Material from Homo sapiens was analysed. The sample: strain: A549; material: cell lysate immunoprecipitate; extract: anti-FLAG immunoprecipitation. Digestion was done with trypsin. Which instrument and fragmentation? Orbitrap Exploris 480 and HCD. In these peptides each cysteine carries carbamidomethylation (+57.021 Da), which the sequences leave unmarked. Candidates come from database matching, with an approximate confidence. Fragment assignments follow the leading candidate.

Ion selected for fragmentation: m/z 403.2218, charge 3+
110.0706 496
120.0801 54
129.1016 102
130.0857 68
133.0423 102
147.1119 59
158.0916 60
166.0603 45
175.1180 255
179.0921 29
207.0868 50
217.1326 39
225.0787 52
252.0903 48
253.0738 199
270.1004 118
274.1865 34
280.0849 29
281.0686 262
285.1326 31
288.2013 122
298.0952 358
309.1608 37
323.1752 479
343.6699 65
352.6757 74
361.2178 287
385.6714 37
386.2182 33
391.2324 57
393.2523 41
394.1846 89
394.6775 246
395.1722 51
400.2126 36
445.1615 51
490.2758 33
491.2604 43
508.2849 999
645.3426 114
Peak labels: 110.0706 -> immonium H, 129.1016 -> y1-H2O, 352.6757 -> b6²⁺, 130.0857 -> y1-NH3, 343.6699 -> b6-H2O²⁺, 147.1119 -> y1, 391.2324 -> y3, 120.0801 -> immonium F, 309.1608 -> b5²⁺, 400.2126 -> b7-H2O²⁺
Leading candidate: HQLTHSLPFK (confidence 0.90)
Modifications: none
Mass error: -6.1 ppm
Protein: Zinc finger protein 770 (ZNF770, Q6IQ21)
Residues: 73-82
Protein's organism: Homo sapiens
Neutral mass: 1206.644 Da
Order not fixed by the main ion series: H1-H5, P8-F9